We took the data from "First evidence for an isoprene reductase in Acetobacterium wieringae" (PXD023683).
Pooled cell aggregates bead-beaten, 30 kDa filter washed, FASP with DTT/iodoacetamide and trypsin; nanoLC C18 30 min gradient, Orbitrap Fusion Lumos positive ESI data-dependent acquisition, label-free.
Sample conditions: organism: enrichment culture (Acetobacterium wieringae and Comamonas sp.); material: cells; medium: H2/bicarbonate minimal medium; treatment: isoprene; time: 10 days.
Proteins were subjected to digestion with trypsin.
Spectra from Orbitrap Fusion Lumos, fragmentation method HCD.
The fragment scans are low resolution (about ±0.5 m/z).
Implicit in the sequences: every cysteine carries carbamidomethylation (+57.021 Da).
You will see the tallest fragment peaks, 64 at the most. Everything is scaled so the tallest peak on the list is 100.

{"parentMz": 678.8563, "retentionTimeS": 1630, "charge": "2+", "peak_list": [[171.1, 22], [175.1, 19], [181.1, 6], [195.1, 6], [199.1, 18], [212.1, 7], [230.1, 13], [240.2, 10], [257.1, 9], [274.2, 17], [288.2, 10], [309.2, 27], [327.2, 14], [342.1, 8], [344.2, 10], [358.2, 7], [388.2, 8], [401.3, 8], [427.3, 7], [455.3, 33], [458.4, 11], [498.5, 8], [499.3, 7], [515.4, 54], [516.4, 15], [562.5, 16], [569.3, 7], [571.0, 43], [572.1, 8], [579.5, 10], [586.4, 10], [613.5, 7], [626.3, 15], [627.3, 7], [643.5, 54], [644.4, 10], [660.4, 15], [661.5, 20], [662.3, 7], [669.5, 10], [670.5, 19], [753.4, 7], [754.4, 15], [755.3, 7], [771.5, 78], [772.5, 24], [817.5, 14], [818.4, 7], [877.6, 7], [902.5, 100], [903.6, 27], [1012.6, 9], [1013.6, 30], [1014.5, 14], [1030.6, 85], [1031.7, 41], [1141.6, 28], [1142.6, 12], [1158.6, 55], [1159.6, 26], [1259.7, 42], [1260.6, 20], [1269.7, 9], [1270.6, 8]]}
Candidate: PTQQMQQGGIIR
Match confidence: high
Could also be: none found
Chemical formula: C56H97N19O18S; Calculated monoisotopic mass: 1355.6980 Da; Mass error: +0.1 ppm; Share of listed intensity explained: 72%; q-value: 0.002; Measured neutral mass: 1355.698 Da; Residues the ladder does not order: none
Identified fragments: a2 171.1; y1 175.1; b2-H2O 181.1; b2 199.1; y2 288.2; b3-H2O 309.2; b3 327.2; y3 401.3; a4 427.3; b4 455.3; y4 458.4; y5 515.4; y5 isotope 516.4; b5-NH3 569.3; b5 586.4; y6 643.5; y6 isotope 644.4; y7-H2O 753.4; y7 771.5; y7 isotope 772.5; y8 902.5; y8 isotope 903.6; y9-H2O 1012.6; y9-NH3 1013.6; y9-NH3 isotope 1014.5; y9 1030.6; y9 isotope 1031.7; y10-NH3 1141.6; y10-NH3 isotope 1142.6; y10 1158.6; y10 isotope 1159.6; y11 1259.7; y11 isotope 1260.6